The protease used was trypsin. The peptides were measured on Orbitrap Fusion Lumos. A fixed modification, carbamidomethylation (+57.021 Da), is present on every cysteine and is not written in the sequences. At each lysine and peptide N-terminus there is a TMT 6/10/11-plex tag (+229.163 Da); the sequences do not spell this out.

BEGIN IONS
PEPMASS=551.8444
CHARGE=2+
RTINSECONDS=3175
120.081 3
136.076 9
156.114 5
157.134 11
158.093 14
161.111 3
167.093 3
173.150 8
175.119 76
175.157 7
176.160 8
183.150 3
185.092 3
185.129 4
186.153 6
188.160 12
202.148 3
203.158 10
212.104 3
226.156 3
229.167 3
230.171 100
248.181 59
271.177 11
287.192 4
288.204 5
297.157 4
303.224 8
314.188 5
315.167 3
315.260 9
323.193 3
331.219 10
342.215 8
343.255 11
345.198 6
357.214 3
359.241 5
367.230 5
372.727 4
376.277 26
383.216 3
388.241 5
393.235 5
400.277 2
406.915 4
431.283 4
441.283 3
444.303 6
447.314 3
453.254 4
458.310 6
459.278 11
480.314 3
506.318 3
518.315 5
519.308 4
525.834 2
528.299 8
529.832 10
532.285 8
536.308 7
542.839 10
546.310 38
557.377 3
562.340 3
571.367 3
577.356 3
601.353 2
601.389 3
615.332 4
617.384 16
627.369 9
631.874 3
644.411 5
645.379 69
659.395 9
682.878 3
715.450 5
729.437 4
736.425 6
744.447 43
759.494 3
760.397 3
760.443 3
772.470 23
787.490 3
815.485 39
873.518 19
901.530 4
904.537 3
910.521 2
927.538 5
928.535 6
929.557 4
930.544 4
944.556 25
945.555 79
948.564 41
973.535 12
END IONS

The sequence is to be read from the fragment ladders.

Charge 2+ and m/z 551.8444 put the neutral mass of the precursor at 1101.674 Da.

y ions, from the C-terminus, starting at water plus a proton (19.018):
y1 175.119: +156.101 = R
y2 288.204: +113.085 = L/I
y3 359.241: +71.037 = A
y4 458.310: +99.069 = V
y5 557.377: +99.067 = V
y6 644.411: +87.034 = S
y7 715.450: +71.039 = A
y8 772.470: +57.020 = G
How far from the last y ion to MH+? 330.21 = T with the terminal +229.16

With a proton (1.007) as the starting point, the b ladder from the N-terminus reads:
b1 331.219: +330.212 = T with the terminal +229.16
b2 388.241: +57.022 = G
b3 459.278: +71.037 = A
b4 546.310: +87.032 = S
b5 645.379: +99.069 = V
b6 744.447: +99.068 = V
b7 815.485: +71.038 = A
From the final b ion to the full peptide (MH+, water subtracted): 269.19 = a gap consistent with L/I + R

The spectrum is assigned to TGASVVAIR, calculated mass 1101.671 Da. The mass differences alone cannot distinguish L from I.

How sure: near certain, 99%
Matched peaks: 175.119 is y1, 288.204 is y2, 359.241 is y3, 458.310 is y4, 557.377 is y5, 644.411 is y6, 715.450 is y7, 772.470 is y8, 331.219 is b1, 388.241 is b2, 459.278 is b3, 546.310 is b4, 645.379 is b5, 744.447 is b6, 815.485 is b7, 158.093 is y1-NH3, 271.177 is y2-NH3, 342.215 is y3-NH3, 441.283 is y4-NH3, 528.299 is b4-H2O, 627.369 is b5-H2O, 303.224 is a1, 431.283 is a3, 518.315 is a4, 617.384 is a5, 787.490 is a7, 542.839 is precursor-H2O 2+, 315.167 is int. GASV, 357.214 is int. ASVV, 230.171 is whole tag